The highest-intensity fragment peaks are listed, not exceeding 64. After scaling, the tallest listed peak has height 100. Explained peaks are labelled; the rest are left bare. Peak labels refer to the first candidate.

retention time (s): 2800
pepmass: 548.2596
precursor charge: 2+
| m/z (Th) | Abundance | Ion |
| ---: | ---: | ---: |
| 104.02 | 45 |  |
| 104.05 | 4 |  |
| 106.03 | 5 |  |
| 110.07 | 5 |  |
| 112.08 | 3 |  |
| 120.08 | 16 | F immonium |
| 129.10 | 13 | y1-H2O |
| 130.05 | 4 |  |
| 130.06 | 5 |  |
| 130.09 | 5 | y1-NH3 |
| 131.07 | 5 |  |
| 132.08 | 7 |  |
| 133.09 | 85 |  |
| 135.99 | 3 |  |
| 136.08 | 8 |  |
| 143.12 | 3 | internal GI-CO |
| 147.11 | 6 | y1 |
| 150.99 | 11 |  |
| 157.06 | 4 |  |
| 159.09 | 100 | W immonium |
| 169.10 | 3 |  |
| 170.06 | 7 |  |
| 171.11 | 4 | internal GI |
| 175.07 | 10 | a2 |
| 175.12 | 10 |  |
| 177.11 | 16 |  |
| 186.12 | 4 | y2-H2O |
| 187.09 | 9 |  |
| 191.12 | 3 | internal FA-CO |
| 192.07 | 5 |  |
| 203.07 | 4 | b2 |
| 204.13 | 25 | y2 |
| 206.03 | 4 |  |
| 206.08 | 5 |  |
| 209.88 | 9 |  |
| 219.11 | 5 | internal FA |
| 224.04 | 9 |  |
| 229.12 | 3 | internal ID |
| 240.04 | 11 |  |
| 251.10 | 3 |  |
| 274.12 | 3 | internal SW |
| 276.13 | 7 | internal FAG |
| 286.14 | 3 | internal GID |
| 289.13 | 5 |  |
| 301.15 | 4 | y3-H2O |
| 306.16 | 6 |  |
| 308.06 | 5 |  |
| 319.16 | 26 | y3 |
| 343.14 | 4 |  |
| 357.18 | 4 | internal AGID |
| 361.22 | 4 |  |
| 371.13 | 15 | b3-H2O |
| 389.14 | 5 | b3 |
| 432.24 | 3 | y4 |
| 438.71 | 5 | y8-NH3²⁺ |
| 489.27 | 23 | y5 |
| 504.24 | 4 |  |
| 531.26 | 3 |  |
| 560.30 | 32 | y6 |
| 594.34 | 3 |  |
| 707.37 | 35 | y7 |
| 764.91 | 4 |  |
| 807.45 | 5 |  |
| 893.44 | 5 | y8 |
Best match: DSWFAGIDGK, very strong, 99%
Mods: none; Error: +1.3 ppm; Bond coverage: 8 of 9; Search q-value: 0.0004; Neutral mass: 1094.505 Da; Residues whose order the peaks leave open: D1-S2

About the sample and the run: Protease: trypsin. Spectrometer: Q Exactive HF.